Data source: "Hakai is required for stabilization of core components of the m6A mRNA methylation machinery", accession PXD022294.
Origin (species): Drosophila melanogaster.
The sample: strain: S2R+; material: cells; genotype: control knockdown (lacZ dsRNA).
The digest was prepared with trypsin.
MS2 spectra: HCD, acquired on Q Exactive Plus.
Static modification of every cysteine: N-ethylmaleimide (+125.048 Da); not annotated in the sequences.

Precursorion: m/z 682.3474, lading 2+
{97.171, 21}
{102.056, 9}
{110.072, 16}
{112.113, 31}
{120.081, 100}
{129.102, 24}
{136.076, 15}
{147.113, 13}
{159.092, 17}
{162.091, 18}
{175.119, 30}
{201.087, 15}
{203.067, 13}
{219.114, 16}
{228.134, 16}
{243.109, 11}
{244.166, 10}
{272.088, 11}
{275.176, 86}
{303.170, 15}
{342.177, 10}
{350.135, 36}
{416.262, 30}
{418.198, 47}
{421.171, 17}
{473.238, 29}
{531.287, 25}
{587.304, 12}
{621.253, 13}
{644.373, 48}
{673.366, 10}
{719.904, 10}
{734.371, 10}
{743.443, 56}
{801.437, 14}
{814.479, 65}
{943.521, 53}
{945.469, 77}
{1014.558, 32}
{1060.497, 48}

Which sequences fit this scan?
SDFAQ(deam)AVIDAGLR
Probability: 99%
Lower-ranked matches: none close

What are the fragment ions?
120.081 immonium F, 175.119 y1, 201.087 internal-AQ(deam), 203.067 b2, 219.114 internal-FA, 350.135 b3, 416.262 y4, 421.171 b4, 531.287 y5, 621.253 b6, 644.373 y6, 743.443 y7, 814.479 y8, 943.521 y9, 1014.558 y10

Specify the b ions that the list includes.
b2, b3, b4 and b6.

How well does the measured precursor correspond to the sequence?
theoretical_mz=682.3462; error=+1.7 ppm.

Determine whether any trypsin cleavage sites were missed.
Missed cleavages: none.